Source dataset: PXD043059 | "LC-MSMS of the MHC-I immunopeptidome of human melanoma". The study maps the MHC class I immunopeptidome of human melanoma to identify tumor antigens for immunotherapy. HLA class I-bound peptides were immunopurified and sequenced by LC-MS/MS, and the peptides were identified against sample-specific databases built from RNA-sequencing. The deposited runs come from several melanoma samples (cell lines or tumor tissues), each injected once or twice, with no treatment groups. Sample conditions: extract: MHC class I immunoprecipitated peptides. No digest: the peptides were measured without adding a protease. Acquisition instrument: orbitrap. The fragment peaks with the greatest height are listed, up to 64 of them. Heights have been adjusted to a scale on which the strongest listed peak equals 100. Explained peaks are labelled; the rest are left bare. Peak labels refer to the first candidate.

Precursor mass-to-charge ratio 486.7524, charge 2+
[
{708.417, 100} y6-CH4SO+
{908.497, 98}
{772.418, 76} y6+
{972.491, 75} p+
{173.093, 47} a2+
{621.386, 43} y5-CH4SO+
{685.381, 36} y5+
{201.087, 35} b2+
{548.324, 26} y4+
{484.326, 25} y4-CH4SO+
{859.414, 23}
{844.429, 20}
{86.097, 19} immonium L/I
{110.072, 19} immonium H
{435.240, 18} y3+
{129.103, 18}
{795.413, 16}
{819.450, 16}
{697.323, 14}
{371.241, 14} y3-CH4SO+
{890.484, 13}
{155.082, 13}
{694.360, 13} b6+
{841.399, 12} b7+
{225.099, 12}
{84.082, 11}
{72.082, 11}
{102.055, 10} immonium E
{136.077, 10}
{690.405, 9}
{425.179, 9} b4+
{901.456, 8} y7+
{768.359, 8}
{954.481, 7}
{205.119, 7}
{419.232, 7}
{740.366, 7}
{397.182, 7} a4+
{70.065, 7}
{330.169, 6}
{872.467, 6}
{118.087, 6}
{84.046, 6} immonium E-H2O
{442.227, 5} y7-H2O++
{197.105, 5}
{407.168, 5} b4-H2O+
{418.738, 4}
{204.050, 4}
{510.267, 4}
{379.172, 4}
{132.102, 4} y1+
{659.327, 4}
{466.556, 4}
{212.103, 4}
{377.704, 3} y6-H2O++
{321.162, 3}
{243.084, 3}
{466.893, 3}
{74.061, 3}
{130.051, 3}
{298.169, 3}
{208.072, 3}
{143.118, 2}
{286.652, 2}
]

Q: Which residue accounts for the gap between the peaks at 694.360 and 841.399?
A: gap=147.039; residue=methionine (M) with oxidation; residue mass=147.035

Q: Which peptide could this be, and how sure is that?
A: AESHIRM[Oxidation]I
Conf.: very strong

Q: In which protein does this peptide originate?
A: Aryl hydrocarbon receptor (AHR, P35869), residues 334 to 341.

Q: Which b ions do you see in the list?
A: b2, b4, b6 and b7.

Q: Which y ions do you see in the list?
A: y1, y3, y4, y5, y6 and y7.

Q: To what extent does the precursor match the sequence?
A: Computed m/z 486.7502, giving +4.5 ppm error.